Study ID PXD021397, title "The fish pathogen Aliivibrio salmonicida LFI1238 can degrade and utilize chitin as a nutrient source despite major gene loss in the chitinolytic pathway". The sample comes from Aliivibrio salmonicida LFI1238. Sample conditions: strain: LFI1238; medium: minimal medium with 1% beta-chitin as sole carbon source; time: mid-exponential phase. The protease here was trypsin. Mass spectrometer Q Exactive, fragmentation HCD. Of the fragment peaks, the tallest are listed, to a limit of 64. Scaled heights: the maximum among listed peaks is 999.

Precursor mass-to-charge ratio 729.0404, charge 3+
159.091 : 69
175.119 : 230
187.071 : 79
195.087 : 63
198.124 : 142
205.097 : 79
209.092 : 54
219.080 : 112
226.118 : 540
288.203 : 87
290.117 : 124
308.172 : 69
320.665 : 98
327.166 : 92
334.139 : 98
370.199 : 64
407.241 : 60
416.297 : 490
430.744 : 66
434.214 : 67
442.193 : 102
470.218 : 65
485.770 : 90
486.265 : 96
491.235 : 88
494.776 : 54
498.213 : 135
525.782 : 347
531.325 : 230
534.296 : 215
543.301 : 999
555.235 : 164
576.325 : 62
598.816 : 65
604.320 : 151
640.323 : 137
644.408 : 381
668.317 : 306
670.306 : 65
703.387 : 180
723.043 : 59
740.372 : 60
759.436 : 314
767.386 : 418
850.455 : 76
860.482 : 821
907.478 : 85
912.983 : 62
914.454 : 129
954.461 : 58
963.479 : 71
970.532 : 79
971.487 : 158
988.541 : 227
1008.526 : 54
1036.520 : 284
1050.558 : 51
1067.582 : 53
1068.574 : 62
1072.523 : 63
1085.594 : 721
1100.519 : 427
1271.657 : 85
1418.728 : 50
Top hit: AM[Oxidation]AAHGIVFGEPQTDIDKIR
Probability correct: 0.99
Mods: oxidation on M2
Molecular formula: C95H153N27O30S
Precursor mass error: -0.2 ppm
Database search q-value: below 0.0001
Protein: Dihydrolipoyl dehydrogenase (lpdA, B6ELF5)
Taxon: Aliivibrio salmonicida
Order not shown by the fragments: A1-M2, G10-E11
Interpreted peaks:
| m/z | ion |
|---|---|
| 543.30 | y9(2+) |
| 860.48 | y7 |
| 1085.59 | y9 |
| 226.12 | b3-CH4SO |
| 416.30 | y3 |
| 1100.52 | b11 |
| 767.39 | b8 |
| 644.41 | y5 |
| 759.44 | y6 |
| 668.32 | b7 |
| 1036.52 | b11-CH4SO |
| 175.12 | y1 |
| 531.33 | y4 |
| 988.54 | y8 |
| 534.30 | y9-H2O(2+) |
| 703.39 | b8-CH4SO |
| 555.24 | b6 |
| 604.32 | b7-CH4SO |
| 640.32 | a7 |
| 498.21 | b5 |
| 914.45 | b9 |
| 290.12 | b3 |
| 219.08 | b2 |
| 442.19 | internal-PQTD |
| 334.14 | internal-FGE |
| 486.27 | y8-NH3(2+) |
| 327.17 | internal-PQT |
| 485.77 | y8-H2O(2+) |
| 491.24 | b6-CH4SO |
| 288.20 | y2 |
| 907.48 | b10-CH4SO |
| 1271.66 | y11 |
| 970.53 | y8-H2O |
| 205.10 | internal-FG |
| 187.07 | internal-GE |
| 850.46 | b9-CH4SO |
| 308.17 | internal-HGI |
| 434.21 | b5-CH4SO |
| 430.74 | y7(2+) |
| 670.31 | internal-PQTDID |
| 598.82 | y10-H2O(2+) |
| 470.22 | a5 |
| 195.09 | internal-HG |
| 1072.52 | a11 |
| 1068.57 | y9-NH3 |
| 912.98 | y16(2+) |
| 407.24 | internal-HGIV |
| 723.04 | precursor-H2O(3+) |
| 494.78 | y8(2+) |
| 1067.58 | y9-H2O |
| 1418.73 | y12 |